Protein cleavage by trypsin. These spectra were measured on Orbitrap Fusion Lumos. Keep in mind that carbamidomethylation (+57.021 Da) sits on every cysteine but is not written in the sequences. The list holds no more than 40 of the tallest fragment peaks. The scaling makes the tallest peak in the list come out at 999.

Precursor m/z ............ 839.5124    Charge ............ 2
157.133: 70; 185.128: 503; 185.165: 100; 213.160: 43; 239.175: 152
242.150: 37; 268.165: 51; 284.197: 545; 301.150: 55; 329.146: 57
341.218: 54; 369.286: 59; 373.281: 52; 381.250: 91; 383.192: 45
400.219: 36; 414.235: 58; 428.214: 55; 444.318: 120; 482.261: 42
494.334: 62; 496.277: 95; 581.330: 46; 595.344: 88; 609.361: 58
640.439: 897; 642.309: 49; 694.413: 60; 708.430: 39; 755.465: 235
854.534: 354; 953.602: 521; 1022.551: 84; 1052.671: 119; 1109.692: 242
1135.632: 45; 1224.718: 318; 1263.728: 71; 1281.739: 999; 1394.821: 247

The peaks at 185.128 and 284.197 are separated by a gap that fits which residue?
Observed 99.069, residue mass 99.068, matched to valine (V).

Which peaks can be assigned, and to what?
157.13: a2; 185.13: b2; 185.17: internal-VI-CO; 213.16: internal-VI; 268.17: internal-PVA; 284.20: b3; 329.15: internal-GN[+0.9840]GV; 341.22: internal-AVIG; 373.28: y3; 381.25: internal-PVAL; 383.19: internal-DPVA; 444.32: y4; 494.33: internal-PVALL; 640.44: y6; 755.47: y7; 854.53: y8; 953.60: y9; 1052.67: y10; 1109.69: y11; 1135.63: b12; 1224.72: y12; 1263.73: y13-H2O; 1281.74: y13; 1394.82: y14

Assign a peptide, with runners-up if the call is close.
LAVIGN[+0.9840]GVVVDPVALLK - 0.99

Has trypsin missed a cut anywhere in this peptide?
No site was missed.